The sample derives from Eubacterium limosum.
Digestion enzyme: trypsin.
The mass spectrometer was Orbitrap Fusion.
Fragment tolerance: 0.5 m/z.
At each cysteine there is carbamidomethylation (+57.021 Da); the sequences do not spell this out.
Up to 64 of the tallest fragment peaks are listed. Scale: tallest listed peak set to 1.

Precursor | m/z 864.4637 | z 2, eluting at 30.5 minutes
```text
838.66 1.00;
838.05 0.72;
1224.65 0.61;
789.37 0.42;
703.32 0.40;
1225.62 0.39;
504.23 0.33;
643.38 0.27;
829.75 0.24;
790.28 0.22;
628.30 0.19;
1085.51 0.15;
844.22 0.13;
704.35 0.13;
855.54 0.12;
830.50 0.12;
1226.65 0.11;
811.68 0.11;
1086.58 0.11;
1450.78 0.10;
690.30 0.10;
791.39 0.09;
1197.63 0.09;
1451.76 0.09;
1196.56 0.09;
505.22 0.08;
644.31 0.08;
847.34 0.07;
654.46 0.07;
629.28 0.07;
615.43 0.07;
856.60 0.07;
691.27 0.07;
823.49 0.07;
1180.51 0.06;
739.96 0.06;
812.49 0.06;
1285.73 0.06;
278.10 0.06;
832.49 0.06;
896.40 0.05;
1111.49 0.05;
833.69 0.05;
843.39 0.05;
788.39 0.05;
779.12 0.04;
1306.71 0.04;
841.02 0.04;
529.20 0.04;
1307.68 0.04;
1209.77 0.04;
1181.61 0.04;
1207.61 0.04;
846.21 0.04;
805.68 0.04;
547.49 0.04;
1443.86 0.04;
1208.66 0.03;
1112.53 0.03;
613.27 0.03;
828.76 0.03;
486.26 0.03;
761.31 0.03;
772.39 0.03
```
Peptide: REPFIPGVNTIPEMK, 99%
Calculated monoisotopic mass: 1726.9076 Da; Backbone bonds with an ion: 5 of 14; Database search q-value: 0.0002; Precursor neutral mass: 1726.913 Da
Fragment assignments: {"y2": 278.10, "y4-H2O": 486.26, "y4": 504.23, "y4 iso1": 505.22, "a5": 615.43, "b5": 643.38, "b5 iso1": 644.31, "y7": 832.49, "parent-H2O++": 855.54, "b8": 896.40, "y10": 1085.51, "y10 iso1": 1086.58, "b10": 1111.49, "b10 iso1": 1112.53, "b11-NH3": 1207.61, "b11-NH3 iso1": 1208.66, "b11": 1224.65, "b11 iso1": 1225.62, "b13": 1450.78, "b13 iso1": 1451.76}